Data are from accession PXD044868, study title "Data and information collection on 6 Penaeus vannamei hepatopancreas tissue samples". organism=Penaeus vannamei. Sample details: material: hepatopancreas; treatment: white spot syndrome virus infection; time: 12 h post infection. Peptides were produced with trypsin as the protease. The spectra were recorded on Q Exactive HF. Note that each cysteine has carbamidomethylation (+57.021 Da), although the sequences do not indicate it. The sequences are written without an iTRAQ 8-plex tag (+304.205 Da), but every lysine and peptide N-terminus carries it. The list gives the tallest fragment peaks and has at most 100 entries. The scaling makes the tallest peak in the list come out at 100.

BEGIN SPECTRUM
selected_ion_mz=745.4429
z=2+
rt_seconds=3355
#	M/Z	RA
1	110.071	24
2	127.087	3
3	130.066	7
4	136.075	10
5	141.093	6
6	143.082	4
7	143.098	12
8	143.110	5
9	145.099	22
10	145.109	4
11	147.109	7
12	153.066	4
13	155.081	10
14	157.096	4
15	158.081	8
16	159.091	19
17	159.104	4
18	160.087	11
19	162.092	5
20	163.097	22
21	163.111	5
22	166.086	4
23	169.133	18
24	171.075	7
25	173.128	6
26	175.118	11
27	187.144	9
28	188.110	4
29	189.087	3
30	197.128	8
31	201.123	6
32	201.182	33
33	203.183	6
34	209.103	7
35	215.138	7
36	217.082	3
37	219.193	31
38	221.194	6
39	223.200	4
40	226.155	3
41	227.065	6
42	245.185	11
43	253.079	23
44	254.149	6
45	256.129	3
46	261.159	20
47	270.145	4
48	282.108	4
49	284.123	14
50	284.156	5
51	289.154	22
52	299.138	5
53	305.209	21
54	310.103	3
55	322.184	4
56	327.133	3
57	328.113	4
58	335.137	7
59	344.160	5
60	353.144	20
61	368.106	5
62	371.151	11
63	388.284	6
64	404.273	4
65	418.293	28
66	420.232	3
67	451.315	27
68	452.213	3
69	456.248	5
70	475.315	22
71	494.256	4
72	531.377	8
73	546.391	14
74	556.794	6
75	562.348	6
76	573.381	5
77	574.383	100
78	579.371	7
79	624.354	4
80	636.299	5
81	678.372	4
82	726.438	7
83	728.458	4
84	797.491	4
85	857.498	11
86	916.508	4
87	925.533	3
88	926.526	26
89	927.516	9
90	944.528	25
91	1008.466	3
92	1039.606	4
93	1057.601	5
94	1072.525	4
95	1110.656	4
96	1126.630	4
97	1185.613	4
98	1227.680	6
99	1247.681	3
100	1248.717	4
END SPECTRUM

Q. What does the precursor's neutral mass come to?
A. Multiplying (m/z − 1.00728) by 2 gives a neutral mass of 1488.871 Da.

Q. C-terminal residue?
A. L/I, that is, leucine or isoleucine.

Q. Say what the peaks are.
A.
- y2, 245.185
- b1, 418.293
- b2, 475.315
- b3, 574.383
- b5, 728.458
- b6, 857.498
- b7, 944.528
- b8, 1057.601
- b7-18, 926.526
- b8-18, 1039.606
- b9-18, 1126.630
- b10-18, 1227.680
- a3, 546.391
- internal-GVP, 254.149
- internal-PGE, 284.123
- internal-PGES, 371.151
- cleaved tag, 305.209

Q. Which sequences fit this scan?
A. LGVPGESLSTLL
Confidence: high
Other contenders: n/a

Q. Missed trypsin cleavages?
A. Missed sites: 0.